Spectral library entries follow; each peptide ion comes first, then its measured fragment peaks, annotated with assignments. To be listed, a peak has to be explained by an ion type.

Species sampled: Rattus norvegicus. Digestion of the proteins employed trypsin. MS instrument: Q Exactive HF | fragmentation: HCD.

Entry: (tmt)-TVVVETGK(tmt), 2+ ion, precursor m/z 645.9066
- 102.055(5.50) Imm-E
- 230.171(100.00) tag ion
- 303.222(9.92) a1
- 331.218(43.22) b1
- 376.277(30.07) y1
- 402.294(8.34) a2
- 430.287(50.81) b2
- 433.298(18.25) y2
- 501.365(5.35) a3
- 517.315(5.84) y3-NH3
- 529.356(45.85) b3
- 534.346(31.35) y3
- 663.389(32.45) y4
- 757.467(23.36) b5
- 762.457(42.77) y5
- 858.523(8.76) b6
- 861.524(35.82) y6
- 960.594(23.16) y7
Reliability: 99%

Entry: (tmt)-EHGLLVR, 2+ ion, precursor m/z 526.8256
- 110.072(28.95) Imm-H
- 112.087(16.64) Imm-R-NH3
- 158.093(20.64) y1-NH3
- 175.119(100.00) y1
- 230.170(54.61) tag ion
- 257.162(6.94) y2-NH3
- 331.222(8.47) a1
- 333.694(7.09) b4++
- 359.213(19.63) b1
- 390.236(6.38) b5++
- 553.294(8.48) b3
- 557.383(8.40) y5
- 666.381(13.56) b4
- 694.434(13.43) y6
- 779.463(14.25) b5
Reliability: 98%

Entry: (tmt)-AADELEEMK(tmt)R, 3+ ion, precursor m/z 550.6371
- 102.056(19.24) Imm-E
- 104.053(9.14) Imm-M
- 112.087(9.95) Imm-R-NH3
- 158.092(9.97) y1-NH3
- 175.119(71.09) y1
- 230.171(100.00) tag ion
- 301.207(12.11) b1
- 332.213(9.06) y3++
- 396.734(17.15) y4++
- 487.271(25.30) b3
- 517.798(13.09) y6++
- 582.320(22.77) y7++
- 616.313(30.11) b4
- 675.351(8.68) y9++
- 729.398(16.81) b5
- 738.390(15.93) b9++
- 858.441(13.64) b6
Reliability: 99%

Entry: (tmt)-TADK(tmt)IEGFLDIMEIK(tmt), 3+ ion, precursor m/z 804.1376
- 104.054(16.59) Imm-M
- 120.081(55.43) Imm-F
- 230.171(83.51) tag ion
- 376.276(100.00) y1
- 489.360(37.44) y2
- 517.283(29.06) b3
- 558.835(30.84) b6++
- 618.404(28.65) y3
- 660.882(26.52) b8++
- 717.427(20.86) b9++
- 749.448(42.03) y4
- 774.939(91.85) b10++
- 831.488(27.45) b11++
- 862.534(37.95) y5
- 947.559(31.07) y12++
- 961.531(39.76) b13++
- 977.553(24.56) y6
Reliability: 99%

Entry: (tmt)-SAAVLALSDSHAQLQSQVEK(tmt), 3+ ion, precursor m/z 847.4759
- 110.072(47.06) Imm-H
- 230.171(65.49) tag ion
- 376.276(78.56) y1
- 459.278(10.23) b3
- 505.320(42.96) y2
- 558.346(23.12) b4
- 604.388(23.64) y3
- 632.346(23.47) b11-H2O++
- 641.355(29.60) b11++
- 671.433(17.39) b5
- 676.873(50.78) b12++
- 732.443(15.97) y4
- 740.899(100.00) b13++
- 742.471(25.00) b6
- 797.447(33.79) b14++
- 819.479(58.08) y5
- 841.483(19.99) precursor-H2O+++
- 855.557(14.99) b7
- 861.470(24.46) b15++
- 930.514(10.72) y6-NH3
- 947.539(50.15) y6
- 1057.615(24.98) b9
- 1060.629(33.82) y7
- 1144.644(27.77) b10
- 1188.685(30.75) y8
- 1259.713(25.89) y9
Reliability: 99%